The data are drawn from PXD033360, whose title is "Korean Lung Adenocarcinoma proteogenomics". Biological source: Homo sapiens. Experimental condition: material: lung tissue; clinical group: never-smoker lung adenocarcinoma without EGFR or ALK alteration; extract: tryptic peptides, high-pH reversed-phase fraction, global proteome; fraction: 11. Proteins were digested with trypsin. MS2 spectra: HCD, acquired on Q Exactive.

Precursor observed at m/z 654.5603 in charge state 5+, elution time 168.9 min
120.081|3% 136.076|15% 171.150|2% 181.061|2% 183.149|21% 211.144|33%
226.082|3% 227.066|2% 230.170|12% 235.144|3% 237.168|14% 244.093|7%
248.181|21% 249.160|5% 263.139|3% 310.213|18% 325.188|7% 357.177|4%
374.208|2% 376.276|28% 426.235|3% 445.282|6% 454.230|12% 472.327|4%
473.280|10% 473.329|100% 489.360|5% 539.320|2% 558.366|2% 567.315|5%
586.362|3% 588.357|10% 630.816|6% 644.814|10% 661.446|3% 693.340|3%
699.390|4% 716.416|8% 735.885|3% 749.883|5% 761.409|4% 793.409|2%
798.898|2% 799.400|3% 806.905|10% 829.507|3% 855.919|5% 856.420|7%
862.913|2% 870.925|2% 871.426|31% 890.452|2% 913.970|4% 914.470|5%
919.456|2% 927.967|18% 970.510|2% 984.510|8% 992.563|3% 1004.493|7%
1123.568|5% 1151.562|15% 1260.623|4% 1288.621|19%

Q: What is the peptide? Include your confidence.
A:
1) (tmt)-VVSMDENFHPLNELIPLVYIQDPK(tmt)	confident

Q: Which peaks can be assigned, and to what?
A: 120.081 [imm(F)]; 136.076 [imm(Y)]; 183.149 [int(PL-CO)]; 211.144 [int(PL)]; 226.082 [int(EN-H2O)]; 230.170 [tag ion]; 235.144 [int(VY-CO)]; 237.168 [y2++]; 244.093 [int(EN)]; 263.139 [int(VY)]; 310.213 [int(PLV)]; 325.188 [int(PLN)]; 357.177 [int(LNE)]; 376.276 [y1]; 454.230 [int(PLNE)]; 473.280 [int(PLVY)]; 473.329 [y2]; 567.315 [int(PLNEL)]; 586.362 [int(PLVYI)]; 588.357 [y3]; 644.814 [b9++]; 693.340 [b10++]; 699.390 [y4-NH3]; 716.416 [y4]; 749.883 [b11++]; 761.409 [b5]; 806.905 [b12++]; 829.507 [y5]; 862.913 [b13-NH3++]; 871.426 [b13++]; 890.452 [b6]; 919.456 [b14-NH3++]; 927.967 [b14++]; 984.510 [b15++]; 992.563 [y6]; 1004.493 [b7]; 1123.568 [a8]; 1151.562 [b8]; 1260.623 [a9]; 1288.621 [b9]

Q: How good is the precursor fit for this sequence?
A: The m/z calculates to 654.5597, so the error is +1.0 ppm.

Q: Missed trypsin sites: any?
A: The peptide contains none.

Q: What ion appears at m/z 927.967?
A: m/z 927.967 represents b14++, namely the first 14 residues (VVSMDENFHPLNEL), charge 2+.

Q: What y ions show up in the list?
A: y1, y2, y3, y4, y5 and y6.